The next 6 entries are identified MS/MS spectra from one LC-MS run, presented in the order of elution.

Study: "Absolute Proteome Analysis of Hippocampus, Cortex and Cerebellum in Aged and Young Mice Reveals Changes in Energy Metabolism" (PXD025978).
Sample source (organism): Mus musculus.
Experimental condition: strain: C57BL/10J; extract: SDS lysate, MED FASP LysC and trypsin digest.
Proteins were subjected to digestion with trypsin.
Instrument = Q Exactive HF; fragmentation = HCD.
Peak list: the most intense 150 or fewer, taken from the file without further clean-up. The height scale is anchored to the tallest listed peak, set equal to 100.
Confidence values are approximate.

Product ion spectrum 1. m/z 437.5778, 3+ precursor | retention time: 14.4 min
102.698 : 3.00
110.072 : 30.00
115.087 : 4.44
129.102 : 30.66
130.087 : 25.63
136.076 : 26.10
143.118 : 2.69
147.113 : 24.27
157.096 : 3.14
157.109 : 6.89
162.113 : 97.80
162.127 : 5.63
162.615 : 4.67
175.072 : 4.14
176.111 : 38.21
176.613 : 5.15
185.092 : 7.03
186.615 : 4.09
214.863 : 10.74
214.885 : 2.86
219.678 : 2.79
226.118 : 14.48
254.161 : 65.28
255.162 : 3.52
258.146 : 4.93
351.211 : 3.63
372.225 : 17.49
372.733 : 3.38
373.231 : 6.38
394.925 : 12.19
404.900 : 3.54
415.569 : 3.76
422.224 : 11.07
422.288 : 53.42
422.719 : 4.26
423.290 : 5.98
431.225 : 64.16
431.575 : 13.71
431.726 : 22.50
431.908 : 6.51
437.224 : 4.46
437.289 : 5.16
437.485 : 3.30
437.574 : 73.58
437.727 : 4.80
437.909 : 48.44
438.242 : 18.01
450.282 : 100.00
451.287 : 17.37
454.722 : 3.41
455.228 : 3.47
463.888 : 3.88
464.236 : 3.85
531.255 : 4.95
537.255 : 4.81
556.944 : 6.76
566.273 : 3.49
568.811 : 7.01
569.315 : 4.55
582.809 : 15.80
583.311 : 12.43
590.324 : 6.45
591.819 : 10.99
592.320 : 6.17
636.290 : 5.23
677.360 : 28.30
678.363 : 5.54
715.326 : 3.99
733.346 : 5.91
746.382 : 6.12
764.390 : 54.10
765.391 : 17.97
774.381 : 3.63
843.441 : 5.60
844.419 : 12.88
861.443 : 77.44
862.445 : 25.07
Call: RPPVPSSGRTEK, 99%
Calculated monoisotopic mass: 1309.7102 Da | Mass error: +1.0 ppm | Protein match: Ankyrin-2 (Ank2, Q8C8R3) | Taxon: Mus musculus | Order not fixed by the main ion series: R1-P2, G8-E11
Identified fragments: 129.102 is y1-H2O, 130.087 is y1-NH3, 147.113 is y1, 157.096 is internal PS-CO, 175.072 is internal SS, 176.111 is b3++, 176.613 is b3++ isotope, 185.092 is internal PS, 254.161 is b2, 255.162 is b2 isotope, 258.146 is y2-H2O, 351.211 is b3, 422.224 is y8-H2O++, 422.288 is a4, 423.290 is a4 isotope, 431.225 is y8++, 431.575 is parent-H2O+++, 431.726 is y8++ isotope, 431.908 is parent-H2O+++ isotope, 437.574 is parent+++, 437.909 is parent+++ isotope, 438.242 is parent+++ 2nd isotope, 450.282 is b4, 451.287 is b4 isotope, 568.811 is y11-H2O++, 569.315 is y11-H2O++ isotope, 582.809 is b11++, 583.311 is b11++ isotope, 590.324 is y5, 677.360 is y6, 678.363 is y6 isotope, 746.382 is y7-H2O, 764.390 is y7, 765.391 is y7 isotope, 844.419 is y8-NH3, 861.443 is y8, 862.445 is y8 isotope

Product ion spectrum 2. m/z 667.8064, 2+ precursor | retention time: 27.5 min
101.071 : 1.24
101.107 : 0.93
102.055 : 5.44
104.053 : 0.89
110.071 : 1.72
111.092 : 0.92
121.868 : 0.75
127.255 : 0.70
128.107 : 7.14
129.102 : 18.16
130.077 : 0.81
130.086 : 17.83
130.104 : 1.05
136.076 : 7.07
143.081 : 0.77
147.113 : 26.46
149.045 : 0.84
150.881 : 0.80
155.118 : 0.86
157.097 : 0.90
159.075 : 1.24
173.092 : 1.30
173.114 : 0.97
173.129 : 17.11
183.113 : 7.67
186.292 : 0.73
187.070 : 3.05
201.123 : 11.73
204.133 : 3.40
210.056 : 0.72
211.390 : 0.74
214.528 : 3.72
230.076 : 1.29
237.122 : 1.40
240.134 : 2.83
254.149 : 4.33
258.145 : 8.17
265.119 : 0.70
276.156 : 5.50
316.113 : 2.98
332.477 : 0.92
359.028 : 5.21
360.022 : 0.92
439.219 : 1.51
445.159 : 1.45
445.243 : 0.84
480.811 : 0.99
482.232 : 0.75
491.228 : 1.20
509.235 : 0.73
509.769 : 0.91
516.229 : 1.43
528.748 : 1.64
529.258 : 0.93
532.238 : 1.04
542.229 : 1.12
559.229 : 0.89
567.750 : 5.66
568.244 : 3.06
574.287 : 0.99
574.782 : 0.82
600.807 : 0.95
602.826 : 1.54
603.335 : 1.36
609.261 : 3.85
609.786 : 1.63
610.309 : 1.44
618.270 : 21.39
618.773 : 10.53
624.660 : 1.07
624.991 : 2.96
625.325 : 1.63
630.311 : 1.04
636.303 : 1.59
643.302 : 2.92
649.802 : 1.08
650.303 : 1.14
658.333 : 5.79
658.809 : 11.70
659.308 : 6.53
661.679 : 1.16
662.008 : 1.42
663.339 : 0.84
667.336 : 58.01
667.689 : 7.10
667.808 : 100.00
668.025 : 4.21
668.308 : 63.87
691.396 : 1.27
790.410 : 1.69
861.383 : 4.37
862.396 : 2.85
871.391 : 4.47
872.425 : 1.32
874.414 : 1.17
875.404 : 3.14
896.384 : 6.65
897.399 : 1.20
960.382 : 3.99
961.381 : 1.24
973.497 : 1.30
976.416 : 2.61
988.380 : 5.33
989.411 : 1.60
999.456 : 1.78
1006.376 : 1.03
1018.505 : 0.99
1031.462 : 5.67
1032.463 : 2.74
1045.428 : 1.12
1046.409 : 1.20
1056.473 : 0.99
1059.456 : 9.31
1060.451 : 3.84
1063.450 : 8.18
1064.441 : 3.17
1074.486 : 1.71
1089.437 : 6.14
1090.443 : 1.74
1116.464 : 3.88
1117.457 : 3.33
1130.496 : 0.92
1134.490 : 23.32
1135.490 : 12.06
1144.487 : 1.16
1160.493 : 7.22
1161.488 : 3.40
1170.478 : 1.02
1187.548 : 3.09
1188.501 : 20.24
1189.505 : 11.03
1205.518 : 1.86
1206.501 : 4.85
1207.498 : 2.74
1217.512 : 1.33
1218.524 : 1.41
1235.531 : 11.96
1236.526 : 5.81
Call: VTASDRYCYEK, 99%
Calculated monoisotopic mass: 1333.5973 Da | Mass error: +0.7 ppm | Protein match: Disintegrin and metalloproteinase domain-containing protein 22 (Adam22, Q9R1V6) | Taxon: Mus musculus | Order not fixed by the main ion series: R6-Y7
Identified fragments: 101.107 is K immonium, 102.055 is E immonium, 129.102 is y1-H2O, 130.086 is y1-NH3, 130.104 is y1-H2O isotope, 136.076 is Y immonium, 147.113 is y1, 159.075 is internal AS, 173.092 is internal TA, 173.129 is a2, 183.113 is b2-H2O, 201.123 is b2, 254.149 is b3-H2O, 258.145 is y2-H2O, 276.156 is y2, 439.219 is y3, 542.229 is y4, 559.229 is y9-NH3++, 567.750 is y9++, 609.261 is y10-H2O++, 618.270 is y10++, 618.773 is y10++ isotope, 658.809 is parent-H2O++, 659.308 is parent-H2O++ isotope, 667.808 is parent++, 668.308 is parent++ isotope, 861.383 is y6, 896.384 is b8, 976.416 is y7, 1031.462 is a9, 1032.463 is a9 isotope, 1045.428 is y8-H2O, 1059.456 is b9, 1060.451 is b9 isotope, 1063.450 is y8, 1116.464 is y9-H2O, 1134.490 is y9, 1135.490 is y9 isotope, 1170.478 is b10-H2O, 1188.501 is b10, 1189.505 is b10 isotope, 1217.512 is y10-H2O, 1218.524 is y10-NH3, 1235.531 is y10, 1236.526 is y10 isotope

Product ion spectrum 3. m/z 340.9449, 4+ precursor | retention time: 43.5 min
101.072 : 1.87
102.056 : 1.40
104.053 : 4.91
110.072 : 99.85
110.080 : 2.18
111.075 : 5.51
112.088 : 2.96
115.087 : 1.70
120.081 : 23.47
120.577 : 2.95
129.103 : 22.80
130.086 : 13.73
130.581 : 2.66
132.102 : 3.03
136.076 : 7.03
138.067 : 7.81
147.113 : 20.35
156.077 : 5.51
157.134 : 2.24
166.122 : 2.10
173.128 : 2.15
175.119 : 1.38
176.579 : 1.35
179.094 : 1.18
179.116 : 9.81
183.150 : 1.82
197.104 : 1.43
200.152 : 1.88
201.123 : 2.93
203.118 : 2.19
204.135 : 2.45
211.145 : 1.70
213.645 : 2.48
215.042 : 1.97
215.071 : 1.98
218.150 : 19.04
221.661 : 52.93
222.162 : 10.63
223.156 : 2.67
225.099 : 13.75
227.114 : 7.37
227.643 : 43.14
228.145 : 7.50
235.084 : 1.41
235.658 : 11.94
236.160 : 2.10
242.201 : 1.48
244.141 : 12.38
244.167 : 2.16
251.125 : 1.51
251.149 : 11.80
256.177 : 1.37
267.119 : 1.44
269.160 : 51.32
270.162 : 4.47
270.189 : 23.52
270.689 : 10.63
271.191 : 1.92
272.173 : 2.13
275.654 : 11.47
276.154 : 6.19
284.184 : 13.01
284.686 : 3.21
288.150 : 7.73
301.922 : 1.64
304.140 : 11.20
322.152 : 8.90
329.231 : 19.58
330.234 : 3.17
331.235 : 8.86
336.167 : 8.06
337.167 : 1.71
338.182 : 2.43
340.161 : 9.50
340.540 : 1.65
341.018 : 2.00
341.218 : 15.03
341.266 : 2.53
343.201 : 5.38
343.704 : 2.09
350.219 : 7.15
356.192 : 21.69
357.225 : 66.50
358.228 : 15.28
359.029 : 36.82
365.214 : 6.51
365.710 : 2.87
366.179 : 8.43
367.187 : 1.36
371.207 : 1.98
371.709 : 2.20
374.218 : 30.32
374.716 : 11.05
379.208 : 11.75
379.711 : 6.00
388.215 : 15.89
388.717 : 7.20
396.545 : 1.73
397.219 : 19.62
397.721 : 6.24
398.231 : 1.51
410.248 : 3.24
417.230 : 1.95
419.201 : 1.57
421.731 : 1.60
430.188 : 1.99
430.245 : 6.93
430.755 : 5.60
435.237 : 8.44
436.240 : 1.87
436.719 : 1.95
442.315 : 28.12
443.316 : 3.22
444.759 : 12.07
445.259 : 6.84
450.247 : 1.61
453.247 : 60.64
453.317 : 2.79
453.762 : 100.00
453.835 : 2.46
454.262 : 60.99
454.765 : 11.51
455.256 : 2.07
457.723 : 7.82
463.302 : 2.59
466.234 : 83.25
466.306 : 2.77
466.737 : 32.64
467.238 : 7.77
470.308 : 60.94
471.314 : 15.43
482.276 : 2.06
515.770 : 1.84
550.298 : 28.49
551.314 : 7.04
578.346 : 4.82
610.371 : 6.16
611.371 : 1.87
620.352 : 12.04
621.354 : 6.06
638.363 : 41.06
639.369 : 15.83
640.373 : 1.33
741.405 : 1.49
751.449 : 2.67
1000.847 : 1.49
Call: RMLQRMDVLAK, 90%
Calculated monoisotopic mass: 1359.7479 Da | Mass error: +1.9 ppm | Protein match: Proline dehydrogenase 1, mitochondrial (Prodh, Q9WU79) | Taxon: Mus musculus | Order not fixed by the main ion series: Q4-R5, M6-D7
Identified fragments: 101.072 is Q immonium, 104.053 is M immonium, 112.088 is R-NH3 immonium, 129.103 is y1-H2O, 130.086 is y1-NH3, 147.113 is y1, 166.122 is y3++, 201.123 is b3++, 218.150 is y2, 288.150 is b2, 301.922 is y10++++, 331.235 is y3, 343.201 is b5++, 343.704 is b5++ isotope, 454.262 is parent+++, 457.723 is b7-NH3++, 466.234 is b7++, 466.737 is b7++ isotope, 467.238 is b7++ 2nd isotope, 515.770 is b8++
Probable co-eluting peptide: LSRLPPSHL, 3+, precursor 340.54. Ions: 132.102 is y1, 269.160 is y2, 356.192 is y3, 357.225 is b3, 453.247 is y4, 470.308 is b4, 550.298 is y5, 751.449 is b7

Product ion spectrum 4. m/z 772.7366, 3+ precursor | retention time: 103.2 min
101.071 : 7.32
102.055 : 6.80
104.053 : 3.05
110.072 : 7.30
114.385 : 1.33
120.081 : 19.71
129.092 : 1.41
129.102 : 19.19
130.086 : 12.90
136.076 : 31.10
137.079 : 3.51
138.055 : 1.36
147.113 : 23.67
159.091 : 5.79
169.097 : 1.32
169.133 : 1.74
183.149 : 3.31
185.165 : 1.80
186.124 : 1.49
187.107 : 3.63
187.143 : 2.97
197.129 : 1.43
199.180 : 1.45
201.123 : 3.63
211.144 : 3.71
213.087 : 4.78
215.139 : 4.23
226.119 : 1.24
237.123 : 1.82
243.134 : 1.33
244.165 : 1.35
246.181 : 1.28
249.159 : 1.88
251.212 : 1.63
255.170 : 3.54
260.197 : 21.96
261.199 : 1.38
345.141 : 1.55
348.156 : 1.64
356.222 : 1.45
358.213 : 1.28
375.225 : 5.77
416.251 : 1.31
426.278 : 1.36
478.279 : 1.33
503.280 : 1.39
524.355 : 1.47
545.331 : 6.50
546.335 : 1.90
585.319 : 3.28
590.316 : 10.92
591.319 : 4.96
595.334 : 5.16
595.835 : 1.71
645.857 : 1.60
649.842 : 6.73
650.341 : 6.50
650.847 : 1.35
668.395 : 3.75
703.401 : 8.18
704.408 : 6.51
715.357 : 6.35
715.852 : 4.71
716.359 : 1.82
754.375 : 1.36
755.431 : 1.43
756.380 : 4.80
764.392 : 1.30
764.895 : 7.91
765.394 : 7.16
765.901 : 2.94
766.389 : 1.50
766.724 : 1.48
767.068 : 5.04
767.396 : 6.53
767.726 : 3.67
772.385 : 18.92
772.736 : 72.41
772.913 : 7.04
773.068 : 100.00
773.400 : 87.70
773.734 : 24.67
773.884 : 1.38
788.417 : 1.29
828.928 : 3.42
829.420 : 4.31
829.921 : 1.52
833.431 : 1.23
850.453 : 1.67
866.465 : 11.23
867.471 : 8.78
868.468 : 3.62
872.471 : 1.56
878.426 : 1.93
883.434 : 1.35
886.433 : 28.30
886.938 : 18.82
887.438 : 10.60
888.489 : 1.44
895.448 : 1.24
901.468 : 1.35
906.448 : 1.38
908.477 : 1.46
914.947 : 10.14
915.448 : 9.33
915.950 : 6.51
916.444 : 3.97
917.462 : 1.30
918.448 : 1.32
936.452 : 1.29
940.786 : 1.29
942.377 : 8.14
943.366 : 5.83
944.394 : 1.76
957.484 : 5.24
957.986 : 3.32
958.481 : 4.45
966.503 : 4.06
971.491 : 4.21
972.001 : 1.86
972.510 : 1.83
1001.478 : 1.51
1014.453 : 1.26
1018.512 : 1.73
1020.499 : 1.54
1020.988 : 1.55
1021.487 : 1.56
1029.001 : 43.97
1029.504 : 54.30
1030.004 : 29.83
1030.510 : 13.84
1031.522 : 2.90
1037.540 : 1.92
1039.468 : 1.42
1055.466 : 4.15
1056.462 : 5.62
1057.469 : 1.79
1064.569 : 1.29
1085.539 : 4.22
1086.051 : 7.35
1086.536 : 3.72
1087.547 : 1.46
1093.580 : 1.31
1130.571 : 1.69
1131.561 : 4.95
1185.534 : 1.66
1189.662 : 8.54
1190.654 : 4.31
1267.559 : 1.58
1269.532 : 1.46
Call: RLREMSPLWEMVQDGIDLK, 99%
Calculated monoisotopic mass: 2315.1766 Da | Mass error: +4.9 ppm | Protein match: Cysteine desulfurase (Nfs1, Q9Z1J3) | Taxon: Mus musculus | Order not fixed by the main ion series: R1-W9
Identified fragments: 101.071 is Q immonium, 102.055 is E immonium, 104.053 is M immonium, 129.102 is y1-H2O, 130.086 is y1-NH3, 147.113 is y1, 159.091 is W immonium, 183.149 is internal PL-CO, 211.144 is internal PL, 260.197 is y2, 261.199 is y2 isotope, 375.225 is y3, 545.331 is y5, 546.335 is y5 isotope, 585.319 is b9++, 649.842 is b10++, 650.341 is b10++ isotope, 650.847 is b10++ 2nd isotope, 715.357 is b11++, 715.852 is b11++ isotope, 716.359 is b11++ 2nd isotope, 756.380 is b6-NH3, 764.895 is b12++, 765.394 is b12++ isotope, 765.901 is b12++ 2nd isotope, 767.068 is parent-NH3+++, 767.396 is parent-NH3+++ isotope, 767.726 is parent-NH3+++ 2nd isotope, 772.736 is parent+++, 773.068 is parent+++ isotope, 773.400 is parent+++ 2nd isotope, 773.734 is parent+++ 3rd isotope, 788.417 is y7, 828.928 is b13++, 886.433 is b14++, 886.938 is b14++ isotope, 887.438 is b14++ 2nd isotope, 906.448 is b15-NH3++, 914.947 is b15++, 915.448 is b15++ isotope, 915.950 is b15++ 2nd isotope, 916.444 is b15++ 3rd isotope, 971.491 is b16++, 972.001 is b16++ isotope, 972.510 is b16++ 2nd isotope, 1018.512 is y9, 1020.499 is b17-NH3++, 1029.001 is b17++, 1029.504 is b17++ isotope, 1030.004 is b17++ 2nd isotope, 1030.510 is b17++ 3rd isotope, 1085.539 is b18++
Probable co-eluting peptide: NDPHLCDFIETYYLSEQVK, 3+, precursor 772.03. Ions: 246.181 is y2, 503.280 is y4, 590.316 is y5, 703.401 is y6, 866.465 is y7, 942.377 is b8, 1055.466 is b9, 1130.571 is y9

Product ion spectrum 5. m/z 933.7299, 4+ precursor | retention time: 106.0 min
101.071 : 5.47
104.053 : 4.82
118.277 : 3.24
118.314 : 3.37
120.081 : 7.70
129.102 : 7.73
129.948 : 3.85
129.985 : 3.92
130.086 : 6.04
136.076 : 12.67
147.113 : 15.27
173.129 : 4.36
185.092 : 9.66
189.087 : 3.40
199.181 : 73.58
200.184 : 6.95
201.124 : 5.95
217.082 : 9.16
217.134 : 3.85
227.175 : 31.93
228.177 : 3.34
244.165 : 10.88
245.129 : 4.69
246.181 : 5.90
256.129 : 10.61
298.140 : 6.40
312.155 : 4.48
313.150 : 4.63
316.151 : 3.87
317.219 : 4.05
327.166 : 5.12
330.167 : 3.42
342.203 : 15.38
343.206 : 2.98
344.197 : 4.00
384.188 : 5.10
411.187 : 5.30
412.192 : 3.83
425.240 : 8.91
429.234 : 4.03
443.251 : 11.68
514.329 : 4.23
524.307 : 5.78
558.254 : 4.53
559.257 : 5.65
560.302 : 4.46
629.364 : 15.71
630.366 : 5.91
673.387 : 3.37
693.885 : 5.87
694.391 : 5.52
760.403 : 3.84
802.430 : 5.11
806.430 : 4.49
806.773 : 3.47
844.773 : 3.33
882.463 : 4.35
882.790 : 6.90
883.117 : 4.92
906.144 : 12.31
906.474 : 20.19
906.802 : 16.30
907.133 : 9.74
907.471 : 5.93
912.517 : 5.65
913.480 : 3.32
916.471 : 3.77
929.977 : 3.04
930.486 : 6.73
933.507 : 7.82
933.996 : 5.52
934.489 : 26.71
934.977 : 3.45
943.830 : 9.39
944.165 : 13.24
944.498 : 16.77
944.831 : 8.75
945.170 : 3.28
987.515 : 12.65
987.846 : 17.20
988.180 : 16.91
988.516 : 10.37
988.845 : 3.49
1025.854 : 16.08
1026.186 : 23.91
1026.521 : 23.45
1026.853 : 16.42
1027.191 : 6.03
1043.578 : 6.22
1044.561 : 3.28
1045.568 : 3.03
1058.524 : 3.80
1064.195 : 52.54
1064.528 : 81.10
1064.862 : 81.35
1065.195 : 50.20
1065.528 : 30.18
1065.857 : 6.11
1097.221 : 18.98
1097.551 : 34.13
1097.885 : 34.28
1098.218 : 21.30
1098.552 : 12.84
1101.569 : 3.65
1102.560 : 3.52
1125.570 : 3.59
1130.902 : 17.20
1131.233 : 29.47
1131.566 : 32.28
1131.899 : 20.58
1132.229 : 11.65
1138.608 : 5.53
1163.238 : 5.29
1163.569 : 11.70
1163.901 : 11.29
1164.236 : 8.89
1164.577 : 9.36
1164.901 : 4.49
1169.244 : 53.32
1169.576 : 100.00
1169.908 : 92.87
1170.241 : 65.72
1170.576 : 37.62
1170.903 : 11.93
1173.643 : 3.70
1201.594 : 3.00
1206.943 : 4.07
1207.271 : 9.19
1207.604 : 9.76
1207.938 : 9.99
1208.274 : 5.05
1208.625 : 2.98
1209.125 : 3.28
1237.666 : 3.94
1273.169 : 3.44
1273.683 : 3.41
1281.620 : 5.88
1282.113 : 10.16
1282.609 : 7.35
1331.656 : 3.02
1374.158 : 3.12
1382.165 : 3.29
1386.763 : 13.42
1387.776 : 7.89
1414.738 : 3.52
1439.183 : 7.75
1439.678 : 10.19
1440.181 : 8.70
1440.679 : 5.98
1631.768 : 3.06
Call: LLDTVDDMLANDIARLMVMVRQEESLMPSQAVK, 99%
Calculated monoisotopic mass: 3730.8766 Da | Mass error: +3.7 ppm | Protein match: EH domain-containing protein 1 (Ehd1, Q9WVK4) | Taxon: Mus musculus | Order not fixed by the main ion series: D12-M17, V18-L26, P28-Q30
Identified fragments: 101.071 is Q immonium, 104.053 is M immonium, 129.102 is y1-H2O, 130.086 is y1-NH3, 147.113 is y1, 173.129 is internal TV-CO, 185.092 is internal PS, 189.087 is internal DT-CO, 199.181 is a2, 200.184 is a2 isotope, 201.124 is internal TV, 217.082 is internal DT, 227.175 is b2, 228.177 is b2 isotope, 246.181 is y2, 298.140 is internal DTV-H2O, 312.155 is internal LDT-H2O, 313.150 is internal PSQ, 316.151 is internal DTV, 317.219 is y3, 330.167 is internal LDT, 342.203 is b3, 343.206 is b3 isotope, 384.188 is internal PSQA, 425.240 is b4-H2O, 429.234 is internal LDTV, 443.251 is b4, 524.307 is b5-H2O, 629.364 is y6, 630.366 is y6 isotope, 760.403 is y7, 882.463 is y23+++, 882.790 is y23+++ isotope, 883.117 is y23+++ 2nd isotope, 906.144 is y24+++, 906.474 is y24+++ isotope, 906.802 is y24+++ 2nd isotope, 907.133 is y24+++ 3rd isotope, 916.471 is y16++, 943.830 is y25+++, 944.165 is y25+++ isotope, 944.498 is y25+++ 2nd isotope, 944.831 is y25+++ 3rd isotope, 987.515 is y26+++, 987.846 is y26+++ isotope, 988.180 is y26+++ 2nd isotope, 988.516 is y26+++ 3rd isotope, 1025.854 is y27+++, 1026.186 is y27+++ isotope, 1026.521 is y27+++ 2nd isotope, 1026.853 is y27+++ 3rd isotope, 1064.195 is y28+++, 1064.528 is y28+++ isotope, 1064.862 is y28+++ 2nd isotope, 1065.195 is y28+++ 3rd isotope, 1097.221 is y29+++, 1097.551 is y29+++ isotope, 1097.885 is y29+++ 2nd isotope, 1098.218 is y29+++ 3rd isotope, 1130.902 is y30+++, 1131.233 is y30+++ isotope, 1131.566 is y30+++ 2nd isotope, 1131.899 is y30+++ 3rd isotope, 1169.244 is y31+++, 1169.576 is y31+++ isotope, 1169.908 is y31+++ 2nd isotope, 1170.241 is y31+++ 3rd isotope, 1201.594 is b11, 1206.943 is y32+++, 1207.271 is y32+++ isotope, 1207.604 is y32+++ 2nd isotope, 1207.938 is y32+++ 3rd isotope

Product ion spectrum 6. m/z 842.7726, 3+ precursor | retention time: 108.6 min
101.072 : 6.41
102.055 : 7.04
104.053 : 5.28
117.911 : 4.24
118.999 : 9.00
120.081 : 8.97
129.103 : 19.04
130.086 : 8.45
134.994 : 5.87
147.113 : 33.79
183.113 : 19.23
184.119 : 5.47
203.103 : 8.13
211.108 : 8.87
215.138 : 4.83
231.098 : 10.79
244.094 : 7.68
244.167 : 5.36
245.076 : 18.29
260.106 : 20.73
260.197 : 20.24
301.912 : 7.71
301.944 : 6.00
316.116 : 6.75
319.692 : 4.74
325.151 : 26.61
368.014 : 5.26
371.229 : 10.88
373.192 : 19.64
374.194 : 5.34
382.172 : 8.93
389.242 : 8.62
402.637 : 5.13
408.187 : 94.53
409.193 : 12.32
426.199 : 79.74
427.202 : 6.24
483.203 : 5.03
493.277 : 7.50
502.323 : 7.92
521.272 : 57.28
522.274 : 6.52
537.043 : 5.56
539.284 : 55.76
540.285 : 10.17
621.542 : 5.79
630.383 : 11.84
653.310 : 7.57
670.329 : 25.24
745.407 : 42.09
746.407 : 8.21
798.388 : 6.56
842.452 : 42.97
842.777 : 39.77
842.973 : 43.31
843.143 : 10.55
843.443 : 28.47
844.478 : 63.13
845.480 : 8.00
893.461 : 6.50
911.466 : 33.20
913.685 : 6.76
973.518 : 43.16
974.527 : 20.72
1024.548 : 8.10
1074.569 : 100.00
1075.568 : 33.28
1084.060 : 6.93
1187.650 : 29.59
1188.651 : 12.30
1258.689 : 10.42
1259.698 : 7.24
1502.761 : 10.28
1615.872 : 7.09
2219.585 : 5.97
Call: (-17.03)-QVNTLMQLLDEALTEVDQIELK, 99%
Calculated monoisotopic mass: 2525.2935 Da | Mass error: +1.0 ppm | Protein match: Exocyst complex component 1 (Exoc1, Q8R3S6) | Taxon: Mus musculus | Order not fixed by the main ion series: Q1-V2, D10-E11
Identified fragments: 101.072 is Q immonium, 102.055 is E immonium, 104.053 is M immonium, 129.103 is y1-H2O, 130.086 is y1-NH3, 147.113 is y1, 183.113 is a2, 203.103 is internal TE-CO, 211.108 is b2, 215.138 is internal TL, 231.098 is internal TE, 244.094 is internal DQ, 245.076 is internal DE, 260.106 is internal MQ, 260.197 is y2, 316.116 is internal DEA, 325.151 is b3, 371.229 is y3-H2O, 373.192 is internal LMQ, 374.194 is internal LMQ isotope, 389.242 is y3, 408.187 is b4-H2O, 409.193 is b4-H2O isotope, 426.199 is b4, 427.202 is b4 isotope, 502.323 is y4, 521.272 is b5-H2O, 522.274 is b5-H2O isotope, 539.284 is b5, 540.285 is b5 isotope, 630.383 is y5, 670.329 is b6, 745.407 is y6, 746.407 is y6 isotope, 798.388 is b7, 842.777 is parent+++, 844.478 is y7, 845.480 is y7 isotope, 893.461 is b8-H2O, 911.466 is b8, 973.518 is y8, 974.527 is y8 isotope, 1024.548 is b9, 1074.569 is y9, 1075.568 is y9 isotope, 1187.650 is y10, 1188.651 is y10 isotope, 1258.689 is y11, 1259.698 is y11 isotope, 1502.761 is y13